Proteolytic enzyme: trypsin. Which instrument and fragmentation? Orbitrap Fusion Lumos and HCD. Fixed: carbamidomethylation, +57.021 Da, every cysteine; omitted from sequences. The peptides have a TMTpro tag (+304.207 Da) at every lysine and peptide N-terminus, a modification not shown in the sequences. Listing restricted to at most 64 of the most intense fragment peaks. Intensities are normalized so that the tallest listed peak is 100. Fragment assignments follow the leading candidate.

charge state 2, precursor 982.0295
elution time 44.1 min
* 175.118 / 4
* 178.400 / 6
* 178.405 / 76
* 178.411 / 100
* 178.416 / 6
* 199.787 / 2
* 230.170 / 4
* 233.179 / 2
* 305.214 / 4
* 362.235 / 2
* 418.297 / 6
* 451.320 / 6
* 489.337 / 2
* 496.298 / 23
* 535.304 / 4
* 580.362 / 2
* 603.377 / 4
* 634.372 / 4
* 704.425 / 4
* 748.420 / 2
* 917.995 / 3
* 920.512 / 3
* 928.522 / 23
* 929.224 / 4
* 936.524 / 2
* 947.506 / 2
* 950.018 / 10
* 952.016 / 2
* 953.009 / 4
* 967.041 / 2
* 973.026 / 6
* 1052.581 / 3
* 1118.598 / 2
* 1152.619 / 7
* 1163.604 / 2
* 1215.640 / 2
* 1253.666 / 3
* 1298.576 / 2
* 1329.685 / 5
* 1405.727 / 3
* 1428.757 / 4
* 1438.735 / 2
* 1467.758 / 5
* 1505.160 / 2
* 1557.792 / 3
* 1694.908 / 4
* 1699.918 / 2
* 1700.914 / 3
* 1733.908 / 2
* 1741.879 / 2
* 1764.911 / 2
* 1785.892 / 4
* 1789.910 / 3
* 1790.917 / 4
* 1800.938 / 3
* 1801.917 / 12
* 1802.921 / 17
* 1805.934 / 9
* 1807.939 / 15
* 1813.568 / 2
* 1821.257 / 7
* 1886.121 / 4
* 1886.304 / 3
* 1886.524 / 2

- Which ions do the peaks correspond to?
  m/z 175.118: y1 +R
m/z 496.298: y4 +LHA
m/z 1052.581: y9
m/z 1215.640: y10 +Y
m/z 1329.685: y11 +N
m/z 1428.757: y12 +V
m/z 1557.792: y13 +E
m/z 535.304: b2 +TE
m/z 634.372: b3 +V
m/z 748.420: b4 +N
m/z 1253.666: b8
m/z 1467.758: b10 +VD
m/z 973.026: p-H2O^2
m/z 305.214: whole tag

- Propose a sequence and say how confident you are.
  TEVNYTQLVDLHAR
Chance of being right: 0.99